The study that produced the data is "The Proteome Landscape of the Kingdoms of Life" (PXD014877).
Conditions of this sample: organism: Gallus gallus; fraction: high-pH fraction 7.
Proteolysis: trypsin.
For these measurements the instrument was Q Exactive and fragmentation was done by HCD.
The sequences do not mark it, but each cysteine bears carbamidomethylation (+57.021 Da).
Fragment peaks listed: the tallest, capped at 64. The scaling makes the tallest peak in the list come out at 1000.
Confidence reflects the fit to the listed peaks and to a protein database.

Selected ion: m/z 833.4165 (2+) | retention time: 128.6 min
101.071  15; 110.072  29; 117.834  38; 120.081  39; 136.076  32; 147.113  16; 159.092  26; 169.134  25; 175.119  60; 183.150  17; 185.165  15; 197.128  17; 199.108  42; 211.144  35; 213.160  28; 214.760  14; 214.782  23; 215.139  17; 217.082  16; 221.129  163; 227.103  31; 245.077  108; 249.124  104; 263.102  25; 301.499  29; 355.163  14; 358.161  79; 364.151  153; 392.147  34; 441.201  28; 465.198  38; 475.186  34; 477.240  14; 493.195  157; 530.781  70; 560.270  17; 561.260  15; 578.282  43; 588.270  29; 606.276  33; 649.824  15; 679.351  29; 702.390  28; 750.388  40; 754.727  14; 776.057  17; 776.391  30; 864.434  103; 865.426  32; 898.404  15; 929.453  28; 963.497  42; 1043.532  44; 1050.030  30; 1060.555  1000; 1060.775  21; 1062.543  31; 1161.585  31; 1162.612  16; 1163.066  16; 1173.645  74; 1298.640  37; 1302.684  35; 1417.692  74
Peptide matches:
1) TFDELPVNAQNYVR (confidence 0.99)
Formula: C74H112N20O24 | Share of listed intensity explained: 78% | Stretches of unproven order: T1-F2, Q10-V13
What each peak is: 175.119: y1 | 679.351: y5 | 750.388: y6 | 864.434: y7 | 963.497: y8 | 1060.555: y9 | 530.781: y9(2+) | 1173.645: y10 | 1302.684: y11 | 1417.692: y12 | 249.124: b2 | 364.151: b3 | 493.195: b4 | 606.276: b5 | 1043.532: y9-NH3 | 475.186: b4-H2O | 588.270: b5-H2O | 221.129: a2 | 465.198: a4 | 578.282: a5 | 169.134: int. PV-CO | 183.150: int. LP-CO | 197.128: int. PV | 211.144: int. LP | 217.082: int. DE-CO | 245.077: int. DE | 263.102: int. FD | 358.161: int. DEL | 392.147: int. FDE | 101.071: immonium Q | 120.081: immonium F | 136.076: immonium Y